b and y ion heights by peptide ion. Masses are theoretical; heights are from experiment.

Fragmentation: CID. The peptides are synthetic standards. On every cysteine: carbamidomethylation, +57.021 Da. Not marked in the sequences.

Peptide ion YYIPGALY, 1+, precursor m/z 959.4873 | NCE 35
796.42 <1> [y7]
778.41 <34> [b7]
665.33 <21> [b6]
633.36 <9> [y6]
594.29 <1> [b5]
537.27 <1> [b4]
520.28 <100> [y5]
440.22 <1> [b3]
423.22 <1> [y4]
366.20 <1> [y3]
327.13 <1> [b2]
295.17 <1> [y2]

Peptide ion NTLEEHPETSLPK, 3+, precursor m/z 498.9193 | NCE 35
1251.59 <1> [b11]
1166.57 <1> [y10]
1138.50 <1> [b10]
1037.53 <1> [y9]
950.42 <1> [b8]
908.48 <1> [y8]
821.38 <1> [b7]
771.42 <4> [y7]
724.33 <1> [b6]
690.85 <5> [y12++]
674.82 <1> [b12++]
674.37 <1> [y6]
640.33 <100> [y11++]
626.30 <1> [b11++]
583.79 <20> [y10++]
545.33 <1> [y5]
526.24 <1> [b9++]
519.27 <12> [y9++]
475.71 <1> [b8++]
458.22 <1> [b4]
454.75 <5> [y8++]
444.28 <1> [y4]
411.19 <1> [b7++]
386.22 <19> [y7++]
362.67 <1> [b6++]
357.25 <1> [y3]
329.18 <2> [b3]
273.17 <1> [y5++]
244.17 <2> [y2]
216.10 <7> [b2]
179.13 <1> [y3++]
147.11 <1> [y1]

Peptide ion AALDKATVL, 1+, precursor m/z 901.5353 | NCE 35
830.50 <1> [y8]
770.44 <100> [b8]
759.46 <2> [y7]
671.37 <14> [b7]
646.38 <2> [y6]
570.32 <16> [b6]
531.35 <3> [y5]
499.29 <5> [b5]
403.26 <1> [y4]
371.19 <3> [b4]
256.17 <1> [b3]

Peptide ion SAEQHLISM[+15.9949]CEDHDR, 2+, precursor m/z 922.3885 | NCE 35
1669.66 <23> [b14]
1556.66 <1> [y12]
1554.63 <4> [b13]
1428.60 <12> [y11]
1417.57 <39> [b12]
1302.55 <10> [b11]
1291.54 <31> [y10]
1178.46 <64> [y9]
1173.50 <2> [b10]
1065.37 <100> [y8]
1013.47 <5> [b9]
978.34 <16> [y7]
866.44 <11> [b8]
843.35 <13> [y13++]
835.33 <1> [b14++]
831.30 <21> [y6]
779.40 <95> [b7]
714.80 <23> [y11++]
709.29 <2> [b12++]
671.27 <4> [y5]
666.32 <64> [b6]
651.78 <3> [b11++]
646.27 <1> [y10++]
589.73 <3> [y9++]
587.26 <1> [b10++]
553.24 <25> [b5]
542.23 <13> [y4]
533.19 <2> [y8++]
427.20 <46> [y3]
290.15 <3> [y2]
288.12 <1> [b3]

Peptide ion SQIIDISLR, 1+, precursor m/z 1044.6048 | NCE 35
957.57 <1> [y8]
870.49 <1> [b8]
829.51 <4> [y7]
757.41 <4> [b7]
716.43 <3> [y6]
670.38 <4> [b6]
603.35 <5> [y5]
557.29 <10> [b5]
488.32 <100> [y4]
442.27 <3> [b4]
375.24 <4> [y3]
329.18 <4> [b3]

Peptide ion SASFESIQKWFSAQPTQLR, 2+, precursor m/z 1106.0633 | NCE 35
1966.02 <1> [y16]
1923.92 <1> [b17]
1818.95 <2> [y15]
1795.86 <1> [b16]
1694.82 <1> [b15]
1689.91 <8> [y14]
1602.88 <7> [y13]
1597.76 <21> [b14]
1489.79 <40> [y12]
1469.71 <8> [b13]
1398.67 <4> [b12]
1361.73 <41> [y11]
1311.64 <19> [b11]
1233.64 <100> [y10]
1164.57 <29> [b10]
1062.55 <10> [y18++]
1047.56 <79> [y9]
1027.03 <9> [y17++]
1019.01 <4> [b18++]
983.51 <6> [y16++]
978.49 <5> [b9]
962.47 <1> [b17++]
909.98 <3> [y15++]
900.49 <53> [y8]
898.44 <1> [b16++]
850.39 <5> [b8]
847.91 <1> [b15++]
845.46 <21> [y14++]
813.46 <19> [y7]
801.94 <2> [y13++]
799.39 <1> [b14++]
745.40 <2> [y12++]
742.42 <19> [y6]
735.36 <1> [b13++]
722.34 <4> [b7]
699.84 <1> [b12++]
656.32 <1> [b11++]
617.32 <1> [y10++]
614.36 <54> [y5]
609.25 <3> [b6]
582.79 <1> [b10++]
524.28 <1> [y9++]
522.22 <2> [b5]
517.31 <1> [y4]
416.26 <2> [y3]
393.18 <1> [b4]

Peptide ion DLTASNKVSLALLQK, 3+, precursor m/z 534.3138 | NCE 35
1213.68 <1> [b12]
1100.59 <2> [b11]
1029.56 <2> [b10]
916.47 <8> [b9]
871.56 <2> [y8]
829.44 <16> [b8]
772.49 <65> [y7]
743.45 <1> [y14++]
730.37 <21> [b7]
727.91 <19> [b14++]
686.91 <100> [y13++]
685.46 <24> [y6]
663.89 <24> [b13++]
636.39 <56> [y12++]
607.34 <33> [b12++]
602.28 <3> [b6]
600.87 <39> [y11++]
572.38 <54> [y5]
557.35 <6> [y10++]
550.80 <33> [b11++]
515.28 <34> [b10++]
501.34 <46> [y4]
500.33 <4> [y9++]
488.24 <4> [b5]
458.74 <26> [b9++]
436.28 <5> [y8++]
415.22 <40> [b8++]
401.20 <27> [b4]
388.26 <24> [y3]
386.75 <17> [y7++]
365.69 <7> [b7++]
343.23 <10> [y6++]
330.17 <16> [b3]
286.69 <3> [y5++]
275.17 <5> [y2]
251.17 <1> [y4++]
229.12 <20> [b2]

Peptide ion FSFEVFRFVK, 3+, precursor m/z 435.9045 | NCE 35
1060.53 <1> [b8]
924.53 <1> [y7]
913.46 <1> [b7]
795.49 <1> [y6]
757.36 <1> [b6]
696.42 <1> [y5]
610.29 <1> [b5]
580.30 <100> [b9++]
579.82 <100> [y9++]
549.35 <1> [y4]
536.30 <92> [y8++]
511.22 <1> [b4]
462.77 <7> [y7++]
457.23 <1> [b7++]
398.25 <5> [y6++]
393.25 <1> [y3]
382.18 <1> [b3]
348.71 <2> [y5++]
275.18 <1> [y4++]
246.18 <1> [y2]
235.11 <13> [b2]
197.13 <1> [y3++]
147.11 <1> [y1]

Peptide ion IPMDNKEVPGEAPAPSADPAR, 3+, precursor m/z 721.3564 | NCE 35
1449.70 <2> [b14]
1281.61 <32> [b12]
1235.60 <3> [y13]
1210.58 <7> [b11]
1138.55 <3> [y12]
1081.53 <2> [b10]
1081.53 <2> [y11]
1024.99 <6> [y20++]
1024.51 <6> [b9]
994.48 <1> [b20++]
976.46 <15> [y19++]
958.96 <1> [b19++]
952.48 <10> [y10]
927.46 <34> [b8]
910.43 <38> [b18++]
881.45 <100> [y9]
853.43 <7> [y17++]
852.92 <7> [b17++]
828.39 <1> [b7]
817.40 <1> [b16++]
796.41 <6> [y16++]
784.39 <9> [y8]
773.88 <1> [b15++]
713.36 <68> [y7]
699.35 <3> [b6]
689.84 <6> [b13++]
667.84 <3> [y14++]
641.31 <68> [b12++]
618.30 <51> [y13++]
616.30 <8> [y6]
605.79 <9> [b11++]
571.25 <1> [b5]
569.78 <1> [y12++]
541.27 <1> [b10++]
541.27 <1> [y11++]
529.27 <3> [y5]
476.75 <10> [y10++]
464.23 <1> [b8++]
458.24 <3> [y4]
457.21 <2> [b4]
441.23 <32> [y9++]
392.70 <1> [y8++]
357.18 <21> [y7++]
343.21 <25> [y3]
342.18 <2> [b3]
265.14 <1> [y5++]
211.14 <1> [b2]

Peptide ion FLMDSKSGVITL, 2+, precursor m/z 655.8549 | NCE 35
1179.61 <1> [b11]
1163.63 <1> [y11]
1078.56 <15> [b10]
1050.55 <18> [y10]
965.48 <100> [b9]
919.51 <8> [y9]
866.41 <1> [b8]
809.39 <1> [b7]
804.48 <5> [y8]
722.35 <2> [b6]
717.45 <2> [y7]
594.26 <4> [b5]
589.36 <12> [y6]
582.32 <71> [y11++]
539.78 <9> [b10++]
507.23 <2> [b4]
502.32 <1> [y5]
483.24 <14> [b9++]
460.26 <17> [y9++]
445.30 <1> [y4]
405.20 <1> [b7++]
402.74 <1> [y8++]
392.20 <2> [b3]
359.23 <1> [y7++]
346.23 <2> [y3]
261.16 <6> [b2]
233.15 <27> [y2]

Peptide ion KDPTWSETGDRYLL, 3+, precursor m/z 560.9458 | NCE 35
1053.52 <1> [y9]
1002.45 <1> [b9]
966.49 <1> [y8]
945.43 <1> [b8]
844.38 <2> [b7]
837.45 <3> [y7]
775.37 <100> [b13++]
736.40 <6> [y6]
719.35 <34> [y12++]
718.83 <34> [b12++]
715.34 <1> [b6]
679.38 <3> [y5]
637.29 <4> [b11++]
628.31 <3> [b5]
620.30 <1> [y10++]
564.35 <1> [y4]
527.26 <2> [y9++]
501.73 <3> [b9++]
483.75 <1> [y8++]
473.22 <8> [b8++]
442.23 <1> [b4]
422.70 <2> [b7++]
419.23 <4> [y7++]
408.25 <1> [y3]
368.70 <1> [y6++]
358.17 <1> [b6++]
341.18 <1> [b3]
340.19 <1> [y5++]
314.66 <1> [b5++]
245.19 <2> [y2]
244.13 <1> [b2]
171.09 <1> [b3++]

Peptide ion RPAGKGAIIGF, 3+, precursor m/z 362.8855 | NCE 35
762.45 <1> [y8]
751.46 <1> [b8]
705.43 <1> [y7]
638.37 <1> [b7]
577.33 <2> [y6]
567.34 <5> [b6]
520.31 <1> [y5]
510.31 <1> [b5]
465.77 <1> [y10++]
461.29 <95> [b10++]
449.28 <3> [y4]
432.77 <100> [b9++]
417.25 <1> [y9++]
382.22 <1> [b4]
376.23 <23> [b8++]
336.19 <10> [y3]
325.20 <4> [b3]
319.69 <10> [b7++]
284.17 <2> [b6++]
255.66 <1> [b5++]
254.16 <2> [b2]
223.11 <41> [y2]
166.09 <30> [y1]
163.10 <1> [b3++]
127.58 <1> [b2++]

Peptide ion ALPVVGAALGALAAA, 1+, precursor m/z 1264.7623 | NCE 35
1193.73 <4> [y14]
1175.71 <100> [b14]
1104.68 <32> [b13]
1080.64 <2> [y13]
1033.64 <19> [b12]
983.59 <1> [y12]
920.56 <17> [b11]
884.52 <1> [y11]
849.52 <5> [b10]
792.50 <2> [b9]
785.45 <1> [y10]
728.43 <1> [y9]
679.41 <2> [b8]
657.39 <1> [y8]
608.38 <1> [b7]
586.36 <1> [y7]
480.32 <1> [b5]
473.27 <1> [y6]
416.25 <1> [y5]
381.25 <1> [b4]

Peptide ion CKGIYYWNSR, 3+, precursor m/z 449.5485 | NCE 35
971.44 <1> [b7]
888.40 <1> [y6]
785.37 <33> [b6]
725.34 <20> [y5]
622.30 <51> [b5]
593.80 <1> [y9++]
586.76 <2> [b9++]
562.27 <100> [y4]
543.25 <16> [b8++]
529.76 <6> [y8++]
501.25 <1> [y7++]
486.23 <45> [b7++]
459.24 <8> [b4]
393.19 <60> [b6++]
376.19 <79> [y3]
363.17 <62> [y5++]
346.15 <1> [b3]
311.65 <16> [b5++]
289.13 <4> [b2]
281.64 <32> [y4++]
262.15 <11> [y2]
230.12 <1> [b4++]
188.60 <1> [y3++]
175.12 <2> [y1]
173.58 <1> [b3++]
131.58 <1> [y2++]